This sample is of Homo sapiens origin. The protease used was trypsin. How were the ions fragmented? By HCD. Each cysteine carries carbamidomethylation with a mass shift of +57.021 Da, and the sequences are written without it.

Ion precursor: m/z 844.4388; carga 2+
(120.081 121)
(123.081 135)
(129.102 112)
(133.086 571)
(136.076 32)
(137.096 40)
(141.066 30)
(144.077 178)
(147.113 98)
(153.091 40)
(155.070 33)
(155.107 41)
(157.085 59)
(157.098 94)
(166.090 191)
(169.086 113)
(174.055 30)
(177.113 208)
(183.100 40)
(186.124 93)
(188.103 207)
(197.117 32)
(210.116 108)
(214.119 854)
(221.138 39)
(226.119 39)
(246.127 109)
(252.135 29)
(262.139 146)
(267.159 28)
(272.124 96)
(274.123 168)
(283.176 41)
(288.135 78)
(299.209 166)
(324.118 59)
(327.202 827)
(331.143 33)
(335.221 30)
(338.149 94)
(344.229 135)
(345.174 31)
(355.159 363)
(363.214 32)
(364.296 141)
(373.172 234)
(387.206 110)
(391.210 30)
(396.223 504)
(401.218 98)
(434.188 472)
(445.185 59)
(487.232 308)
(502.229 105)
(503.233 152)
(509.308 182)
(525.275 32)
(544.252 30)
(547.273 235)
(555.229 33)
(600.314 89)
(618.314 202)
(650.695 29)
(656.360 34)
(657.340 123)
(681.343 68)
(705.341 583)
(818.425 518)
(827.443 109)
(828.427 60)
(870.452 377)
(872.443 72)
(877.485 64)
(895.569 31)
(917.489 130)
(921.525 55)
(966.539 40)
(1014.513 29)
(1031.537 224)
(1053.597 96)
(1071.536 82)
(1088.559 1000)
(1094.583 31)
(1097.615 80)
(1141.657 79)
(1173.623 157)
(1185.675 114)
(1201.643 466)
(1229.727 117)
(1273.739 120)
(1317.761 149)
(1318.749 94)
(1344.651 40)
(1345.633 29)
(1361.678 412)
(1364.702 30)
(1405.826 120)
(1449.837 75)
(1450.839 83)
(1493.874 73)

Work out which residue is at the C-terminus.
Lysine (K)

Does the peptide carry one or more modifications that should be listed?
Yes. Reportable: carbamylation on the N-terminus.

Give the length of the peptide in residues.
Number of residues: 16.

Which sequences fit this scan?
[Carbamyl]-GLLCLGNVISALGDDK
Estimated confidence: almost certain

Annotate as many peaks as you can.
1088.559: y11
214.119: b2
327.202: b3
705.341: y7
818.425: y8
434.188: y4
1201.643: y12
1361.678: y13
870.452: b8
487.232: b4
547.273: y5
1031.537: y10
618.314: y6
274.123: int. LC
299.209: a3
262.139: y2
917.489: y9
657.340: b6
129.102: y1-H2O
387.206: int. LLC
246.127: int. LC-CO
147.113: y1
186.124: a2
600.314: b5
1071.536: y11-NH3
681.343: y13 2+
445.185: int. CLGN
1344.651: y13-NH3
331.143: int. CLG
1014.513: y10-NH3

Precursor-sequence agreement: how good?
Computed m/z 844.4378, giving +1.2 ppm error.

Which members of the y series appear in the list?
y1, y2, y4, y5, y6, y7, y8, y9, y10, y11, y12 and y13.